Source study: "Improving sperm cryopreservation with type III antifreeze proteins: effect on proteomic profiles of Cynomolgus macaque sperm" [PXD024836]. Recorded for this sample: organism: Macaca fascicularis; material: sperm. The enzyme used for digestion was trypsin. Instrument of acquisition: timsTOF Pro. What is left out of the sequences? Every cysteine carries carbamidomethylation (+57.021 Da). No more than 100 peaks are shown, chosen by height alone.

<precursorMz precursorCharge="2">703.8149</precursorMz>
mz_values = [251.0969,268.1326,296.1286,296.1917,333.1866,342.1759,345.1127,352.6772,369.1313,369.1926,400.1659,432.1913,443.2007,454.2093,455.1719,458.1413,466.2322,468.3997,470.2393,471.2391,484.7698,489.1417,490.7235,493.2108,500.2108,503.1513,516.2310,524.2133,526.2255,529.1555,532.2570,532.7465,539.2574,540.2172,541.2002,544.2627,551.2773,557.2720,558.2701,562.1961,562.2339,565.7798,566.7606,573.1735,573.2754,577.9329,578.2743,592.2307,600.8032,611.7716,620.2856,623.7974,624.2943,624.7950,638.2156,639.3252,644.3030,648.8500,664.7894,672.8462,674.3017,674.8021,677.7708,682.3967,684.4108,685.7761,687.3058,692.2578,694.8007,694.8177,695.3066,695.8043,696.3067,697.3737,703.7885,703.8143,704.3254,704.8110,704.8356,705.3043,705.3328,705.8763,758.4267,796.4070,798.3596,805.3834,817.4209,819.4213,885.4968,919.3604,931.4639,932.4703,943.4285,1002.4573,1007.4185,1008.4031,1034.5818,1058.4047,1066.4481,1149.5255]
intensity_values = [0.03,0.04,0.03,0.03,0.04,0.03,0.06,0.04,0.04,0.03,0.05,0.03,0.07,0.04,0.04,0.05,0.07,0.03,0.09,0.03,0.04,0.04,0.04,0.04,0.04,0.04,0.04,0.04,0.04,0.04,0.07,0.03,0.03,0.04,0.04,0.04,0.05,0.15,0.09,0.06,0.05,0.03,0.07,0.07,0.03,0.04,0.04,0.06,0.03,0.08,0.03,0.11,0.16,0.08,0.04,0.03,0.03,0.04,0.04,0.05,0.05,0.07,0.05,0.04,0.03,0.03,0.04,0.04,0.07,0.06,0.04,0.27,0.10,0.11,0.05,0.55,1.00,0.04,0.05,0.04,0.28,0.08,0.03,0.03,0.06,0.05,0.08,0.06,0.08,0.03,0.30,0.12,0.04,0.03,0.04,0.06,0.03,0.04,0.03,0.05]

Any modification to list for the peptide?
No modification to report.

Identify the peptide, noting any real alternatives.
1) CPSMNLFSHGTR - 99%

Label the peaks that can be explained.
mz,ion
703.8143,precursor^2
931.4639,y8
624.2943,y11^2 isotope
557.2720,y5
932.4703,y8 isotope
623.7974,y11^2
558.2701,y5 isotope
470.2393,y4
624.7950,y11^2 2nd isotope
817.4209,y7
566.7606,y10-NH3^2
466.2322,y8^2
573.1735,b5-NH3
345.1127,b3
694.8177,precursor-H2O^2
458.1413,b4-H2O
1149.5255,y10
333.1866,y3
687.3058,y6-NH3
352.6772,y6^2
471.2391,y4 isotope
539.2574,y5-H2O
919.3604,b8-H2O

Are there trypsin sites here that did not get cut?
Zero.